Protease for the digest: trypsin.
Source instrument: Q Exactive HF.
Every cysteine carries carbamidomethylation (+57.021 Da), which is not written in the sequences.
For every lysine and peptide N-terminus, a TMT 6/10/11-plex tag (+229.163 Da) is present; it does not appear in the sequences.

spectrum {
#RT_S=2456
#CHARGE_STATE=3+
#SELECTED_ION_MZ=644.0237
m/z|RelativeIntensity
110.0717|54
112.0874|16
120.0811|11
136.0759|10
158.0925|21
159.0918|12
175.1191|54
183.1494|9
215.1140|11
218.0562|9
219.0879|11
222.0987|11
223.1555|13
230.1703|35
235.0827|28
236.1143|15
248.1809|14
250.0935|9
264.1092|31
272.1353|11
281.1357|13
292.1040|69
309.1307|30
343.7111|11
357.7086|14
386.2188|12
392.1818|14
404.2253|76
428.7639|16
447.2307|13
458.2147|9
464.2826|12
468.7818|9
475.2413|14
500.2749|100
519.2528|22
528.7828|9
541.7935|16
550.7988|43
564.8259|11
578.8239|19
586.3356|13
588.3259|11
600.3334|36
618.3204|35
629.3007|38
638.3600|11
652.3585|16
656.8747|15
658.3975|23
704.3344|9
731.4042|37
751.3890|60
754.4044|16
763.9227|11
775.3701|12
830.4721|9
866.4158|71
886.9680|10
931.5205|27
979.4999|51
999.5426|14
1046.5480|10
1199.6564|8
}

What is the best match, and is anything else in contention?
ARQEGIDTVIVDTAGR
Confidence in the match: confident, 99%

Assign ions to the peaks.
m/z 500.2749: b(7)^2
m/z 404.2253: y(4)
m/z 175.1191: y(1)
m/z 550.7988: b(8)^2
m/z 731.4042: y(7)
m/z 600.3334: b(9)^2
m/z 618.3204: y(6)
m/z 230.1703: cleaved tag
m/z 931.5205: y(9)
m/z 519.2528: y(5)
m/z 158.0925: y(1)-NH3
m/z 112.0874: Imm-R-NH3
m/z 541.7935: b(8)-H2O^2
m/z 754.4044: b(5)-NH3
m/z 656.8747: b(10)^2
m/z 357.7086: b(4)^2
m/z 999.5426: b(7)
m/z 386.2188: b(5)^2
m/z 215.1140: y(2)-NH3
m/z 763.9227: b(12)^2
m/z 1046.5480: y(10)
m/z 830.4721: y(8)
m/z 1199.6564: b(9)

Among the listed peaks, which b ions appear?
b4, b5, b7, b8, b9, b10 and b12.